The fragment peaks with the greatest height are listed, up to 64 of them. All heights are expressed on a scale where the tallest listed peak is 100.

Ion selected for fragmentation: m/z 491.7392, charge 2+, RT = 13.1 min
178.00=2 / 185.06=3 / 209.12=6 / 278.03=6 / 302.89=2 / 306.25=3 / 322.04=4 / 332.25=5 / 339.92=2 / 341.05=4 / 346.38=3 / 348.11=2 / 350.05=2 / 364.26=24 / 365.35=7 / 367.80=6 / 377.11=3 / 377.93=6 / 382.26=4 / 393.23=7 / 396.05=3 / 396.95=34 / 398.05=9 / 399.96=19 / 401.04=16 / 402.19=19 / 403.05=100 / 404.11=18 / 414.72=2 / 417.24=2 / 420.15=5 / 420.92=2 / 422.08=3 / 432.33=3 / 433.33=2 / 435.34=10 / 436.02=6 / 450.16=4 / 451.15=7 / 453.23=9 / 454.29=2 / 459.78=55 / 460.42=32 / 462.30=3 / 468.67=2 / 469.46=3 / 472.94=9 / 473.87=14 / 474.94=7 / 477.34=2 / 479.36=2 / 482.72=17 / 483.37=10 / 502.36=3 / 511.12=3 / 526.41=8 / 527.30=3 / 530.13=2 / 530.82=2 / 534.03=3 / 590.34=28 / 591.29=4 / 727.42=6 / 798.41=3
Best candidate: IAAHHM[Oxidation]MR
Certainty: tentative
Close rivals: IAAHHMM[Oxidation]R - tentative
From protein: CCR4-NOT transcription complex subunit 1 (CNOT1, A5YKK6)
Measured neutral mass: 981.464 Da
Ion assignments, assuming the first: 185.06 = b2 | 306.25 = y2 | 364.26 = y5++ | 393.23 = b4 | 399.96 = y6++ | 435.34 = y7++ or y3-H2O | 453.23 = y3 | 454.29 = y3 M+1 | 482.72 = p-H2O++ | 590.34 = y4 | 591.29 = y4 M+1 | 727.42 = y5 | 798.41 = y6

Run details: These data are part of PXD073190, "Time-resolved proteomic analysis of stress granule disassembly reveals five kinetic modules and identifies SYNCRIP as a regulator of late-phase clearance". Biological source: Homo sapiens. Conditions of this sample: strain: HEK293T; material: stress granule cores (cells); genotype: Halo-FLAG-G3BP1 expression; treatment: sodium arsenite stress then recovery, VL1 UV crosslinking; dose: 300 µM arsenite, 30 min; extract: anti-FLAG immunoprecipitation of G3BP1-proximal proteins. For digestion, trypsin was used. Data were collected with CID fragmentation on LTQ Orbitrap. Low-resolution MS/MS; allow 0.5 m/z on fragment masses.